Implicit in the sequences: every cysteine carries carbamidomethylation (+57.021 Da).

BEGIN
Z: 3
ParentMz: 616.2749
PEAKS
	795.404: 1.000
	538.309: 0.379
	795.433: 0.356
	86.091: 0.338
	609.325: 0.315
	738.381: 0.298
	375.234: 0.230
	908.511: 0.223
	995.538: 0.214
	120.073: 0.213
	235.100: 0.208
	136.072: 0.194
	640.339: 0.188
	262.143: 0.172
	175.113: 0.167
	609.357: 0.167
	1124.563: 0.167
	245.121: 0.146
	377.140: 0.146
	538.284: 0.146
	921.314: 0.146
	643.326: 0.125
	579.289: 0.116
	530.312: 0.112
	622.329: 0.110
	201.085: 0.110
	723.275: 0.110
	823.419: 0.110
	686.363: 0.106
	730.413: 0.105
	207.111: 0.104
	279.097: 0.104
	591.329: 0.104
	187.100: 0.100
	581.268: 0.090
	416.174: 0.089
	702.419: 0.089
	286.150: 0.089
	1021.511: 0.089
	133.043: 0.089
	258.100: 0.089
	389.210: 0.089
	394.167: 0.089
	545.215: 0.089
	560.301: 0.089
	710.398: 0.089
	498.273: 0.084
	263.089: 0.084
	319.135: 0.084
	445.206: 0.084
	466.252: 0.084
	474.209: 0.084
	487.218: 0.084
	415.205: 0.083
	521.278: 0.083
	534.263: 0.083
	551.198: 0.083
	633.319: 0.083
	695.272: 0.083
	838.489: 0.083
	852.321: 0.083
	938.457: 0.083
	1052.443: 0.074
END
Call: DFNCWESLGEAYLSR, 99%
PTMs: only the fixed ones | Formula: C81H115N21O27S | Calculated mass: 1845.7992 Da | Share of listed intensity explained: 33% | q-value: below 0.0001 | Precursor neutral mass: 1845.803 Da | Stretches of unproven order: D1-N3, C4-W5, E6-L8, L13-R15
Peak annotations: immonium C(cam) at 133.04; y2-NH3 at 245.12; y3 at 375.23; b3 at 377.14; y4-NH3 at 521.28; y4 at 538.31; y5-H2O at 591.33; y5 at 609.33; y6 at 738.38; y7 at 795.40; b7-H2O at 921.31; y10 at 1124.56

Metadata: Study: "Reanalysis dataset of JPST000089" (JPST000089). The material is from Homo sapiens. Recorded for this sample: strain: TIG-120; material: dermal fibroblast cells. For digestion, trypsin was used. The peptides were measured on TripleTOF 5600.